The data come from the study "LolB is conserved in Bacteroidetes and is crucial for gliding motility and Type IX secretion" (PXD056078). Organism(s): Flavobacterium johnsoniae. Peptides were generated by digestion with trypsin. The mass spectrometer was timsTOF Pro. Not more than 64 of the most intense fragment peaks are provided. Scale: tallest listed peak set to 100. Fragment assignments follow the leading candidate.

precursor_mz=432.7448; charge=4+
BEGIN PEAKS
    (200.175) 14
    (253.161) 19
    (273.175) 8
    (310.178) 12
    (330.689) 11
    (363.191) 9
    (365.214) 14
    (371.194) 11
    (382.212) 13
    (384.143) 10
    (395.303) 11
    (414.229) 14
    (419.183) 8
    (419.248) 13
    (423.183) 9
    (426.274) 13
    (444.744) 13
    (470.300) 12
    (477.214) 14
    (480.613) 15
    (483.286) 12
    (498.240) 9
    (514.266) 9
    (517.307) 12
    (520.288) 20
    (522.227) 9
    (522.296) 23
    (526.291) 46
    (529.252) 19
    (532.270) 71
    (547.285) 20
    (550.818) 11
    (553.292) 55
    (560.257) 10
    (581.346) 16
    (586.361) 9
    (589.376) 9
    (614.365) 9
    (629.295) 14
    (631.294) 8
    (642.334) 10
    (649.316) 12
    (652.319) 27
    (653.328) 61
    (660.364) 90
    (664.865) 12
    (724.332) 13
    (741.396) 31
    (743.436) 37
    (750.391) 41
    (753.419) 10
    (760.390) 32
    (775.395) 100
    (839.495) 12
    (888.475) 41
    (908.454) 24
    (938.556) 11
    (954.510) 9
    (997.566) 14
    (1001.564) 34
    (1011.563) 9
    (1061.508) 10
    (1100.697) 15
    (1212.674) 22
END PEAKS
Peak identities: [(330.689, "y5^2+"), (382.212, "b4-H2O"), (444.744, "y7^2+"), (514.266, "internal DIRE"), (526.291, "b10-NH3^2+"), (547.285, "y4"), (550.818, "y9^2+"), (660.364, "y5"), (664.865, "y11^2+"), (775.395, "y6"), (888.475, "y7"), (1001.564, "y8")]
Peptide call: VGDKVEVLIDIREDK
Certainty: 0.99
Mods: none; Formula: C75H130N20O26; Theoretical neutral mass: 1726.9465 Da; Error: +2.1 ppm; Share of listed intensity explained: 31%; Cleavages seen: 7 of 14; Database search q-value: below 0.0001; Measured neutral mass: 1726.950 Da; Order not shown by the fragments: V1-K4, V5-E6, R12-K15